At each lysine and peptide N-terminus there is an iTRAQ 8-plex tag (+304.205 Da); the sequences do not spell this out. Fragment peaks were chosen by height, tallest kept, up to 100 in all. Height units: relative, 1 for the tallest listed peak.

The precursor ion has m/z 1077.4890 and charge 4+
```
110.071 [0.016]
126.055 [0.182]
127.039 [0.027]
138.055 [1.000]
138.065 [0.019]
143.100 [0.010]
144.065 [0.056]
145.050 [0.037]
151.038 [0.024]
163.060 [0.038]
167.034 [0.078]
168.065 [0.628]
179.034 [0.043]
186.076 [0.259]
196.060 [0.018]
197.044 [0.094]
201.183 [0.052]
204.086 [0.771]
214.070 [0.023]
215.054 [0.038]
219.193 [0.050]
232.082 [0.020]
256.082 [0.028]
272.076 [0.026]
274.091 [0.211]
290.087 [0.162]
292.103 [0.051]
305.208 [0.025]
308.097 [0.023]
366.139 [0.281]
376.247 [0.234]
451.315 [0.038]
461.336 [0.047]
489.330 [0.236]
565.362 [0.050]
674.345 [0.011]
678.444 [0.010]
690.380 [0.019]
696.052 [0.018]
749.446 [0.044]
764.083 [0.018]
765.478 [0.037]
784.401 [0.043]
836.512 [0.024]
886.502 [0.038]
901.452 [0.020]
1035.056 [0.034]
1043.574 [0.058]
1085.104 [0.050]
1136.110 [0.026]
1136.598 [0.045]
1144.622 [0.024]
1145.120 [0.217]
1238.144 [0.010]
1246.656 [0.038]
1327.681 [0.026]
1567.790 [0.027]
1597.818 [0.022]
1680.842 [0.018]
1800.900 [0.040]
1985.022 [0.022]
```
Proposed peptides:
* AIPYHSYN(+2220.77)ASINK (confidence 90%)
Mods: an N-glycan of composition HexNAc4Hex5NeuAc1NeuGc1 on N8
Elemental formula: C165[13C]14H284N30[15N]2O88
Mass error: +2.9 ppm
Intensity explained: 80%
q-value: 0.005
Species: Bos taurus
Measured neutral mass: 4305.927 Da
Stretches of unproven order: P3-Y4, S6-Y7
Fragment assignments:
| m/z | ion |
|---|---|
| 110.071 | immonium H |
| 138.055 | HexNAc fragment |
| 144.065 | HexNAc fragment |
| 168.065 | HexNAc-2H2O |
| 186.076 | HexNAc-H2O |
| 204.086 | HexNAc |
| 274.091 | NeuAc-H2O |
| 290.087 | NeuGc-H2O |
| 292.103 | NeuAc |
| 305.208 | cleaved tag |
| 308.097 | NeuGc |
| 366.139 | HexHexNAc |
| 376.247 | b1 |
| 451.315 | y1 |
| 461.336 | a2 |
| 489.330 | b2 |
| 565.362 | y2 |
| 678.444 | y3 |
| 696.052 | Y0+++ |
| 749.446 | b4 |
| 765.478 | y4 |
| 836.512 | y5 |
| 886.502 | b5 |
| 1043.574 | Y0++ |
| 1136.598 | b7 |
| 1145.120 | Y1++ |
| 1246.656 | Y2++ |
| 1327.681 | Y3++ |
| 1597.818 | y11 |

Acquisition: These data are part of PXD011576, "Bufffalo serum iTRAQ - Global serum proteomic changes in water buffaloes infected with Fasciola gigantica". organism=Bos taurus. Sample conditions: material: serum; extract: abundant protein depletion (ProteoMiner), tryptic peptides. Cleavage enzyme: trypsin. Run on LTQ Orbitrap, fragmented with HCD.